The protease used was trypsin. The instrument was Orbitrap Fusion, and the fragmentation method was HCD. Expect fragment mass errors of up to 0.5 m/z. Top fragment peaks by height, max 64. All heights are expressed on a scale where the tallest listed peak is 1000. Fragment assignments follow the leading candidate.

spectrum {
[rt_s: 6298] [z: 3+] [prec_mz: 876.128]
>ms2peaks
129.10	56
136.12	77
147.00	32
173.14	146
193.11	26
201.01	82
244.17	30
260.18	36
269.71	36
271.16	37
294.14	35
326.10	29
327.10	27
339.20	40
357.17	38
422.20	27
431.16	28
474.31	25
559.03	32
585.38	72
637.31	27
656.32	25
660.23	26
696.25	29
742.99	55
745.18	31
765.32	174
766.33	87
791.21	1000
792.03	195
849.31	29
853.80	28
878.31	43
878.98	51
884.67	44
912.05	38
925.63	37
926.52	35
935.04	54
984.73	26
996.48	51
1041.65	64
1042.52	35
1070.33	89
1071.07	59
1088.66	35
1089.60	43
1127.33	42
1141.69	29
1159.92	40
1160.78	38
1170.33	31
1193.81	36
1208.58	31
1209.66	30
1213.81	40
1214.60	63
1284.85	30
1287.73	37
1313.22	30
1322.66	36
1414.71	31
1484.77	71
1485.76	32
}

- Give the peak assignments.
  m/z 147.00: y1 +K
m/z 765.32: y6
m/z 1484.77: y13
m/z 742.99: y13^2
m/z 935.04: y17^2
m/z 984.73: y18^2 +V
m/z 1070.33: y20^2 +GN
m/z 1170.33: y22^2 +SL
m/z 201.01: b2 +SL
m/z 129.10: y1-H2O
m/z 791.21: y14-NH3^2
m/z 357.17: b4-H2O
m/z 173.14: a2
m/z 260.18: a3
m/z 136.12: imm(Y)
m/z 766.33: y6 iso1
m/z 1485.76: y13 iso1

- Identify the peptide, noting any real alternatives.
  SLSSLGNVISALAEGSVYIPYRDSK
Posterior probability: 0.99

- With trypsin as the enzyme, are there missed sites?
  The enzyme failed to cut after R22, giving a count of 1.

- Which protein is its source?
  Kinesin-like protein (kif5b.L, A0A1L8FVE2), residues 257 to 281 (not unique: other genes encoding it, 2).